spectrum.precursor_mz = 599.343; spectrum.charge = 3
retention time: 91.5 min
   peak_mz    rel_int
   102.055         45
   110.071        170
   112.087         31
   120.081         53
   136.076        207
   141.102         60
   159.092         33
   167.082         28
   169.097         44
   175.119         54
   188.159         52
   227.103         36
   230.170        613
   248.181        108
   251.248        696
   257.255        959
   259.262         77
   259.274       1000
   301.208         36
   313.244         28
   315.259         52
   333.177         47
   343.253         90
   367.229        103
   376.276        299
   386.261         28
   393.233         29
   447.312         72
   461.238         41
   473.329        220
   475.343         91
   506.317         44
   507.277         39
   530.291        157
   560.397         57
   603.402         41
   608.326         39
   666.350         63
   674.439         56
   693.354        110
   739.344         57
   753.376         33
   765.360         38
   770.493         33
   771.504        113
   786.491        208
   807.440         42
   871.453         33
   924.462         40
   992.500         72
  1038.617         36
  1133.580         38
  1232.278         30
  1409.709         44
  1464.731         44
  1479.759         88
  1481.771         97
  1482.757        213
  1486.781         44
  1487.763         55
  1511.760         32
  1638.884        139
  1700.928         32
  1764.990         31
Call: [TMT6plex]-LYC[Carbamidomethyl]STRPELAK[TMT6plex] (0.99)
Share of listed intensity explained: 24%
Bonds covered: 8 of 10
Marked peaks: 230.170: tag ion, 376.276: y1, 786.491: y5, 136.076: imm. Y, 343.253: b1, 447.312: y2, 666.350: b3, 560.397: y3, 315.259: a1, 102.055: imm. E, 506.317: b2, 753.376: b4, 112.087: imm. R-NH3
Probable co-eluting peptide: [TMT6plex]-HYYLADEAQVK[TMT6plex]/3 at m/z 599.00, with 475.343: y2, 530.291: b2, 603.402: y3, 674.439: y4, 693.354: b3, 992.500: b6

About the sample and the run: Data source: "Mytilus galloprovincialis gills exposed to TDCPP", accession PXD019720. The sample analysed here came from Mytilus galloprovincialis. Conditions of this sample: run type: fraction series; material: gills; mixed conditions: control, solvent control (acetone) and TDCPP 10 µg/L at 7 and 28 days; extract: high pH reversed-phase peptide fraction; fraction: fraction 6. Protease: trypsin. Acquired on LTQ Orbitrap Elite.